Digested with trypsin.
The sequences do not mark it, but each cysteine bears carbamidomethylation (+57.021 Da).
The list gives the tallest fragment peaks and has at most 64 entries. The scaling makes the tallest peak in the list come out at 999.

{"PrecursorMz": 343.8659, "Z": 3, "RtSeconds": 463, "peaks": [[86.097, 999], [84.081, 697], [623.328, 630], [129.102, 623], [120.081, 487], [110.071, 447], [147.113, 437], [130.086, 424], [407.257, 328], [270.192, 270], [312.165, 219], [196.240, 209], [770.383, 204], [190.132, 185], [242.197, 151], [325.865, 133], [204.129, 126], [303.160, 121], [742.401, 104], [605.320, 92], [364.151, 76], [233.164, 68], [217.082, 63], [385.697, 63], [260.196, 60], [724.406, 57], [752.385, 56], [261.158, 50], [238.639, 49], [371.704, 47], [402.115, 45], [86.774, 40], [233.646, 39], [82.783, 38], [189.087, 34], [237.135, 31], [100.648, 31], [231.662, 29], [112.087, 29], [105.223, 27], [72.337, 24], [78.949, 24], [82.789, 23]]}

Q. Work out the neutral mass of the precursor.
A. From (m/z − 1.00728) × 3 we get 1028.576 Da.

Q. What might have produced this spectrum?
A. RLHSEFIK
Reliability: fairly high
Other candidates: none close

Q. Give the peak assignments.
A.
mz,ion
147.113,y1
260.196,y2
270.192,b2
407.257,b3
204.129,b3 2+
623.328,b5
312.165,b5 2+
770.383,b6
385.697,b6 2+
129.102,y1-H2O
130.086,y1-NH3
742.401,y6-H2O
371.704,y6-H2O 2+
238.639,b4-H2O 2+
605.320,b5-H2O
303.160,b5-H2O 2+
752.385,b6-H2O
242.197,a2
189.087,int(SE-CO)
217.082,int(SE)
233.164,int(FI-CO)
261.158,int(FI)
364.151,int(SEF)
84.081,K-NH3 immonium
86.097,L/I immonium
110.071,H immonium
112.087,R-NH3 immonium
120.081,F immonium

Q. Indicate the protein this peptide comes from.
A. Vacuolar protein sorting-associated protein 17 (SMACR_07366, A0A8S8ZS11), residues 222 to 229 (other genes whose proteins hold it: 1).

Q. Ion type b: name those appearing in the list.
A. b2, b3, b5 and b6.

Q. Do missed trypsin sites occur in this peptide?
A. 1 skipped, after R1.